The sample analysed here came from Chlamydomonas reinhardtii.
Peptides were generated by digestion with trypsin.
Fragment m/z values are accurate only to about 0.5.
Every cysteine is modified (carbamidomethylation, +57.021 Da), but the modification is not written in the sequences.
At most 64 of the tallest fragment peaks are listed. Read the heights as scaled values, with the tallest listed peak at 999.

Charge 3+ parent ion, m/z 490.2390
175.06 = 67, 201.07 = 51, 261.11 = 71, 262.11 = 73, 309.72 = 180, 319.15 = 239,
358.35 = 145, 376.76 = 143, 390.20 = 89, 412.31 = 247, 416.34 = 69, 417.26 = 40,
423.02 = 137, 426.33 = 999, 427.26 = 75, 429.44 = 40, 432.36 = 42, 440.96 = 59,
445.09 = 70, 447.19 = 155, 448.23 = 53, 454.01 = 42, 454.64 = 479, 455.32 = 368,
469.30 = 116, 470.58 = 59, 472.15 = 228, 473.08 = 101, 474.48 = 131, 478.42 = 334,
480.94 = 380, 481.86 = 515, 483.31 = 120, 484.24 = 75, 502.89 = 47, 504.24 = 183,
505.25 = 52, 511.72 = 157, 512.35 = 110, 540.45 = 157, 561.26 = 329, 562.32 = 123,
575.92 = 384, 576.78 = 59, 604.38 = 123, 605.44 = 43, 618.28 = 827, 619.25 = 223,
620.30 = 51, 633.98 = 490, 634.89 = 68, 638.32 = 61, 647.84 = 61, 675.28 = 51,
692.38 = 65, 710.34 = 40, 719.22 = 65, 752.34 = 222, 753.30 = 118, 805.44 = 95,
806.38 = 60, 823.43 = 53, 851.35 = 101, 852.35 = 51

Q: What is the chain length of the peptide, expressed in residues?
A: It has 17 residues.

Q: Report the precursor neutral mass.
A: 1467.695 Da, obtained as 3 × (m/z − 1.00728).

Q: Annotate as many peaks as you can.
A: 175.06 = y1+; 262.11 = y2+; 319.15 = y3+; 390.20 = y4+; 447.19 = y5+; 504.24 = y6+; 561.26 = y7+; 618.28 = y8+; 309.72 = y8++; 416.34 = y11++; 638.32 = b6+; 752.34 = b8+; 376.76 = b8++; 851.35 = b9+; 426.33 = b9++; 454.64 = b10++; 483.31 = b11++; 511.72 = b12++; 540.45 = b13++; 575.92 = b14++; 604.38 = b15++; 647.84 = b16++; 448.23 = y5+ isotope; 505.25 = y6+ isotope; 562.32 = y7+ isotope; 619.25 = y8+ isotope; 753.30 = b8+ isotope; 852.35 = b9+ isotope

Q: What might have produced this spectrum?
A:
* HSVAGWGGVGGGGAGSR: 99%

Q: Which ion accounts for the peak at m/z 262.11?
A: The ion observed at m/z 262.11 is y2+. It represents the last 2 residues (SR), charge 1+.

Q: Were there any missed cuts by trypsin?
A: None were missed.

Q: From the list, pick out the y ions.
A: y1, y2, y3, y4, y5, y6, y7, y8 and y11.

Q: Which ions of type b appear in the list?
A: b6, b8, b9, b10, b11, b12, b13, b14, b15 and b16.